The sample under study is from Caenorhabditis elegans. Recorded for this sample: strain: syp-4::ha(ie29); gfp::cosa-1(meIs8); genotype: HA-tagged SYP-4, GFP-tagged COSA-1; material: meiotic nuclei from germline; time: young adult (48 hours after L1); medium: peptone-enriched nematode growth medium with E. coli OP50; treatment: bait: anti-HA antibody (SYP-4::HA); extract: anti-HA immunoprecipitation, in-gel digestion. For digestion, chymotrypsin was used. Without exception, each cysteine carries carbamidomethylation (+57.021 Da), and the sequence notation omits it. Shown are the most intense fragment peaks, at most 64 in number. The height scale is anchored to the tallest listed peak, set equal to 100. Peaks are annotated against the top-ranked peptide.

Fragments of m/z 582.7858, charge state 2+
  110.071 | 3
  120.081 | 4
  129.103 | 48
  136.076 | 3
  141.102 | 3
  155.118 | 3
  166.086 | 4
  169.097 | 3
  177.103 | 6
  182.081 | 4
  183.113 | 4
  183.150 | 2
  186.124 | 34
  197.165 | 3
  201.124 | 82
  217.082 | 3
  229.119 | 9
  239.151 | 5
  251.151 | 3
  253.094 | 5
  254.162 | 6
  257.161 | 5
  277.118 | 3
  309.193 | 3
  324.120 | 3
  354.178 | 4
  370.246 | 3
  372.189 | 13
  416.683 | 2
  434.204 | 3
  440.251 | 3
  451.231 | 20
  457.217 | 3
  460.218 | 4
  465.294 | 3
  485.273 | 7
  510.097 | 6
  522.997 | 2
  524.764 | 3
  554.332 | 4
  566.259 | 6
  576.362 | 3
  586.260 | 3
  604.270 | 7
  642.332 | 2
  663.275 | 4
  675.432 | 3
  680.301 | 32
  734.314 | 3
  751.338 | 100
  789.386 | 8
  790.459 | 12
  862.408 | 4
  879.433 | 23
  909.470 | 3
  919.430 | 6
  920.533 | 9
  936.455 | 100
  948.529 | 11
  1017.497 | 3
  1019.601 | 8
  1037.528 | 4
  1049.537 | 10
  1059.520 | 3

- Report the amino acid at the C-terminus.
  That is phenylalanine (F).

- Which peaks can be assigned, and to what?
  [(166.086, "y1"), (451.231, "y3"), (566.259, "y4"), (680.301, "y5"), (751.338, "y6"), (879.433, "y7"), (936.455, "y8"), (1049.537, "y9"), (229.119, "b2"), (485.273, "b5"), (277.118, "y2-H2O"), (434.204, "y3-NH3"), (663.275, "y5-NH3"), (734.314, "y6-NH3"), (862.408, "y7-NH3"), (919.430, "y8-NH3"), (460.218, "y8-NH3++"), (201.124, "a2"), (186.124, "internal GK"), (257.161, "internal GKA"), (370.246, "internal IGKA"), (457.217, "internal ANDR"), (120.081, "Imm-F")]

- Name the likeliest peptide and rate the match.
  {"DIGKANDREF": 0.99}

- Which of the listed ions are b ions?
  b2 and b5.

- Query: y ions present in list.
  y1, y3, y4, y5, y6, y7, y8 and y9.

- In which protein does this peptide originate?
  ADP/ATP translocase (Q17407), residues 148 to 157 (other genes whose proteins hold it: 1).